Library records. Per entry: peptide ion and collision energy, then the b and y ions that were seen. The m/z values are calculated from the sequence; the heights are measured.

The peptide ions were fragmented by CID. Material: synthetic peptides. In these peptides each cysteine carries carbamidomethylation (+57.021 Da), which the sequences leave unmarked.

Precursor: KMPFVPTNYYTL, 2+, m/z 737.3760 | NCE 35
233.150 6 y(2)
260.143 3 b(2)
396.213 2 y(3)
504.264 5 b(4)
539.773 1 b(9)++
559.276 2 y(4)
603.332 88 b(5)
621.305 9 b(10)++
671.829 44 b(11)++
673.319 7 y(5)
700.385 4 b(6)
774.367 2 y(6)
801.433 2 b(7)
871.420 100 y(7)
915.476 4 b(8)
970.488 8 y(8)
1078.539 11 b(9)
1214.609 15 y(10)
1241.602 24 b(10)

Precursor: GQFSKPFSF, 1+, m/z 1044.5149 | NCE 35
333.156 22 b(3)
420.188 70 b(4)
497.239 34 y(4)
548.283 32 b(5)
625.334 26 y(5)
645.336 8 b(6)
712.366 38 y(6)
792.404 28 b(7)
859.435 40 y(7)
879.436 100 b(8)

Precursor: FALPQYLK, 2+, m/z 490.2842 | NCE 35
219.113 39 b(2)
324.689 2 y(5)++
332.197 24 b(3)
381.231 23 y(6)++
423.260 2 y(3)
551.319 1 y(4)
648.372 100 y(5)
720.372 1 b(6)
761.456 49 y(6)
832.493 5 y(7)
833.456 5 b(7)

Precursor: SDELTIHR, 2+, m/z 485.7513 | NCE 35
175.119 21 y(1)
203.066 26 b(2)
263.658 2 y(4)++
312.178 39 y(2)
320.200 4 y(5)++
332.109 41 b(3)
384.722 77 y(6)++
425.262 44 y(3)
442.235 14 y(7)++
445.193 18 b(4)
526.310 100 y(4)
546.241 11 b(5)
639.394 44 y(5)
659.325 3 b(6)
768.436 23 y(6)
796.384 22 b(7)

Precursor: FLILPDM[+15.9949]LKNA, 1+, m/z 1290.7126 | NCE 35
445.277 4 y(4)
487.328 3 b(4)
584.381 1 b(5)
592.312 16 y(5)
699.408 2 b(6)
804.392 100 y(7)
846.443 19 b(7)
917.476 36 y(8)
959.527 21 b(8)
1030.560 16 y(9)
1087.622 8 b(9)
1143.644 4 y(10)
1201.665 31 b(10)

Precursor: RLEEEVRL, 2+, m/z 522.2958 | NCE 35
270.192 2 b(2)
387.271 90 y(3)
399.235 14 b(3)
456.749 64 b(7)++
516.314 8 y(4)
528.278 12 b(4)
645.357 11 y(5)
657.320 100 b(5)
756.389 14 b(6)
774.399 6 y(6)
887.483 7 y(7)
912.490 1 b(7)

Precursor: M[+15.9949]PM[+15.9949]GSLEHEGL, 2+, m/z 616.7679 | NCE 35
245.095 17 b(2)
318.166 8 y(3)
392.131 8 b(3)
449.152 17 b(4)
455.225 38 y(4)
458.189 29 b(8)++
494.724 38 y(9)++
522.710 100 b(9)++
536.184 4 b(5)
543.250 25 y(10)++
551.221 42 b(10)++
697.352 29 y(6)
778.311 12 b(7)
784.384 12 y(7)
841.405 54 y(8)
915.370 17 b(8)
988.440 38 y(9)
1085.493 8 y(10)

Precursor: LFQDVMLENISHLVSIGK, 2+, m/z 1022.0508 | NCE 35
317.218 6 y(3)
389.218 7 b(3)
404.250 63 y(4)
477.293 3 y(9)++
503.319 18 y(5)
504.245 20 b(4)
534.314 6 y(10)++
598.835 6 y(11)++
603.314 18 b(5)
616.403 39 y(6)
655.377 8 y(12)++
714.353 14 b(12)++
720.898 14 y(13)++
734.354 27 b(6)
753.462 37 y(7)
770.895 27 b(13)++
820.429 15 b(14)++
827.945 24 y(15)++
840.494 93 y(8)
847.438 23 b(7)
863.945 20 b(15)++
891.975 45 y(16)++
920.487 18 b(16)++
948.998 27 b(17)++
953.578 42 y(9)
965.509 41 y(17)++
976.481 46 b(8)
1067.621 83 y(10)
1090.524 15 b(9)
1196.663 97 y(11)
1203.608 23 b(10)
1290.640 14 b(11)
1309.747 90 y(12)
1427.699 25 b(12)
1440.788 92 y(13)
1539.856 18 y(14)
1540.783 39 b(13)
1639.851 100 b(14)
1654.883 14 y(15)
1726.883 10 b(15)
1782.942 4 y(16)
1839.967 21 b(16)
1896.989 6 b(17)

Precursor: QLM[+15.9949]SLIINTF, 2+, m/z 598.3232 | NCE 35
267.134 6 y(2)
381.177 11 y(3)
389.185 1 b(3)
476.217 7 b(4)
494.261 34 y(4)
589.301 100 b(5)
607.345 4 y(5)
702.385 54 b(6)
815.470 25 b(7)
929.512 5 b(8)
1030.560 7 b(9)

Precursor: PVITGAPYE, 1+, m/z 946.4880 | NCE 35
310.213 3 b(3)
311.124 2 y(2)
408.177 30 y(3)
411.260 5 b(4)
468.282 4 b(5)
479.214 7 y(4)
536.235 3 y(5)
539.319 100 b(6)
636.372 5 b(7)
637.283 19 y(6)
750.367 12 y(7)
799.435 25 b(8)

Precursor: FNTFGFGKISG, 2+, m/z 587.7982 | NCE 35
231.140 2 y(5)++
262.119 35 b(2)
276.155 10 y(3)
333.184 2 y(7)++
363.166 30 b(3)
404.250 9 y(4)
406.719 1 y(8)++
450.224 6 b(8)++
457.243 11 y(9)++
461.272 56 y(5)
506.766 28 b(9)++
510.235 30 b(4)
514.264 11 y(10)++
550.282 61 b(10)++
567.256 37 b(5)
608.340 21 y(6)
665.362 95 y(7)
714.325 23 b(6)
771.346 11 b(7)
812.430 51 y(8)
899.441 20 b(8)
913.478 60 y(9)
1012.525 100 b(9)
1027.521 5 y(10)

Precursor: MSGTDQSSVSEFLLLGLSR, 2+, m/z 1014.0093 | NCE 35
375.235 2 y(3)
377.149 2 b(4)
432.257 54 y(4)
492.176 8 b(5)
545.341 43 y(5)
620.234 4 b(6)
658.425 55 y(6)
707.266 5 b(7)
768.425 3 y(14)++
771.509 74 y(7)
794.299 10 b(8)
825.938 7 y(15)++
876.462 12 y(16)++
893.367 16 b(9)
904.973 6 y(17)++
918.577 29 y(8)
948.489 4 y(18)++
980.399 6 b(10)
1047.620 23 y(9)
1109.442 5 b(11)
1134.652 100 y(10)
1233.720 56 y(11)
1256.510 4 b(12)
1320.752 28 y(12)
1369.594 11 b(13)
1407.784 28 y(13)
1482.678 18 b(14)
1535.843 16 y(14)
1595.762 23 b(15)
1650.870 8 y(15)
1652.784 4 b(16)
1765.868 12 b(17)
1852.900 5 b(18)